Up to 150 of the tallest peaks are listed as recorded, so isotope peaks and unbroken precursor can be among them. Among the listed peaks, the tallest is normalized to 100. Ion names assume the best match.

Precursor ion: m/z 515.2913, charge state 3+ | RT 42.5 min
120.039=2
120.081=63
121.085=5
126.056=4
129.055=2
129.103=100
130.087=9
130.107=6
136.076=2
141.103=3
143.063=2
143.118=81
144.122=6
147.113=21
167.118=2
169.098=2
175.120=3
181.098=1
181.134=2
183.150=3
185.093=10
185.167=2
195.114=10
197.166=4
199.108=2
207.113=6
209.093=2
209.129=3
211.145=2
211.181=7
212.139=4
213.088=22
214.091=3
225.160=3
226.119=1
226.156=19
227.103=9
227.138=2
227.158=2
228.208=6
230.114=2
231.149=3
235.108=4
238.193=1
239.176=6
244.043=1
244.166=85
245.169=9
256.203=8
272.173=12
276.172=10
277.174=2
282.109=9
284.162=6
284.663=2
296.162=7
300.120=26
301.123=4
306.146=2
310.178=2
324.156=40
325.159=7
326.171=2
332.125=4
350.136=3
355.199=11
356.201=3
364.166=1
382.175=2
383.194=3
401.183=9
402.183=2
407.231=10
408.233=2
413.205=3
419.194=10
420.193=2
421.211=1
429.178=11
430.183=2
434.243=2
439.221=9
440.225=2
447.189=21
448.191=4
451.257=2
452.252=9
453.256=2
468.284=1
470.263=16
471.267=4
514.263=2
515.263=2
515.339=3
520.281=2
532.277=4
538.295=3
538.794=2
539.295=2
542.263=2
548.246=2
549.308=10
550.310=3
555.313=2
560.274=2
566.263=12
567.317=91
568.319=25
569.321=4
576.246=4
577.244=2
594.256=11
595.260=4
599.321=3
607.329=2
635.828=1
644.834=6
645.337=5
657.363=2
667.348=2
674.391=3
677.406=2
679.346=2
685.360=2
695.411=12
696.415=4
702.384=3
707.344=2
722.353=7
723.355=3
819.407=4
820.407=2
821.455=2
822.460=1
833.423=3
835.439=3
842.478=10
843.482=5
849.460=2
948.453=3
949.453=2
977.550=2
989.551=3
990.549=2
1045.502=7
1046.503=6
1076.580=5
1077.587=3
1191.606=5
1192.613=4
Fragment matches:
147.11: y1+ +K
244.17: y2+ +P
470.26: y4+ +PE
567.32: y5+ +P
284.16: y5++
695.41: y6+ +K
842.48: y7+ +F
989.55: y8+ +F
1076.58: y9+ +S
1191.61: y10+ +D
644.83: y11++ +P
256.20: b2+ +K(+14.02)L
468.28: b4+ +PD
555.31: b5+ +S
702.38: b6+ +F
849.46: b7+ +F
977.55: b8+ +K
129.10: y1-H2O+
130.09: y1-NH3+
226.16: y2-H2O+
227.14: y2-NH3+
355.20: y3-H2O+
452.25: y4-H2O+
549.31: y5-H2O+
677.41: y6-H2O+
635.83: y11-H2O++
238.19: b2-H2O+
239.18: b2-NH3+
451.26: b4-NH3+
685.36: b6-NH3+
228.21: a2+
674.39: a6+
821.46: a7+
282.11: int. PDS-H2O
300.12: int. PDS
306.15: int. PPE-H2O
324.16: int. PPE
326.17: int. LPD
332.13: int. DSF-H2O
350.14: int. DSF
364.17: int. SFF-H2O
382.18: int. SFF
413.21: int. LPDS
421.21: int. PPEP
447.19: int. PDSF
594.26: int. PDSFF
722.35: int. PDSFFK
120.08: imm. F
121.09: imm. F isotope
130.11: y1-H2O+ isotope
227.16: y2-H2O+ isotope
245.17: y2+ isotope
284.66: y5++ isotope
301.12: int. PDS isotope
325.16: int. PPE isotope
356.20: y3-H2O+ isotope
448.19: int. PDSF isotope
453.26: y4-H2O+ isotope
471.27: y4+ isotope
550.31: y5-H2O+ isotope
568.32: y5+ isotope
569.32: y5+ 2nd isotope
595.26: int. PDSFF isotope
645.34: y11++ isotope
696.42: y6+ isotope
723.36: int. PDSFFK isotope
822.46: a7+ isotope
843.48: y7+ isotope
990.55: y8+ isotope
1077.59: y9+ isotope
1192.61: y10+ isotope
Suggested sequence: K(+14.02)LPDSFFKPPEPK
Est. probability: 90%
Modified residues: methylation on K1; Elemental formula: C75H114N16O19; Explained intensity: 66%; Backbone bonds with an ion: 10 of 12; Source protein: Transcriptional coactivator YAP1 (YAP1, P46937); Species: Homo sapiens; Neutral mass: 1542.852 Da; Stretches of unproven order: K1-L2, P10-E11

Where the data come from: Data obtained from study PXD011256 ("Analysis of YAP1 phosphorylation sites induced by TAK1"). Taxon: Homo sapiens. enzyme=trypsin. Measured on LTQ Orbitrap Elite (HCD).